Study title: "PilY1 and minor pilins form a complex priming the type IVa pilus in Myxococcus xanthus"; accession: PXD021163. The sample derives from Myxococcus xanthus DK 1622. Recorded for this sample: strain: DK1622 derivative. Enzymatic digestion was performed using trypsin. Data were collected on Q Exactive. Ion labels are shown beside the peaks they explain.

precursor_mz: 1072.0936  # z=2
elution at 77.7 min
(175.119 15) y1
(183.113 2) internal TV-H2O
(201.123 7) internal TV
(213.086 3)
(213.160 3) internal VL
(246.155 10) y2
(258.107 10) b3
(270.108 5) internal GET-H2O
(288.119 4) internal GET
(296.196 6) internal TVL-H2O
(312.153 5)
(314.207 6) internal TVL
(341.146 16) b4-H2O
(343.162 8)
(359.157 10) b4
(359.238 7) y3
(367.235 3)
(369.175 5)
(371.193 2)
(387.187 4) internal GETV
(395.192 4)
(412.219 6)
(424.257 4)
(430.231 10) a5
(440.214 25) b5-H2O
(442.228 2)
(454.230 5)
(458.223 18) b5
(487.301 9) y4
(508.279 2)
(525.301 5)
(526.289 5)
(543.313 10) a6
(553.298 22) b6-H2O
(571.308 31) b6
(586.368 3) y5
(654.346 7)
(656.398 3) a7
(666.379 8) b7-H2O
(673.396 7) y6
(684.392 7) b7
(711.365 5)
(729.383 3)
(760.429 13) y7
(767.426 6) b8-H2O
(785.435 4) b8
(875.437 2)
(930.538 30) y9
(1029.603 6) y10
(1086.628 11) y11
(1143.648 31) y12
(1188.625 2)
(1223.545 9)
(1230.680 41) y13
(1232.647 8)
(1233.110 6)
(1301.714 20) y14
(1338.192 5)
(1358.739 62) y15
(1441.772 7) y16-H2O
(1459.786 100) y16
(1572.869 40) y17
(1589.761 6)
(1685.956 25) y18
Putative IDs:
1. AGETVLITGASGGVGLSSVQLAR, high
Mods: none | Error: +3.8 ppm | Intensity explained: 85% | Organism: Myxococcus xanthus | Observed mass: 2142.173 Da | Order taken from the database: A1-E3, G15-L16
Probably mixed in: VDQVIPGLVPDQDYTLDEK, 2+, precursor 1072.54. Ions: b3 343.162, b4 442.228, y10 1223.545, y14 1589.761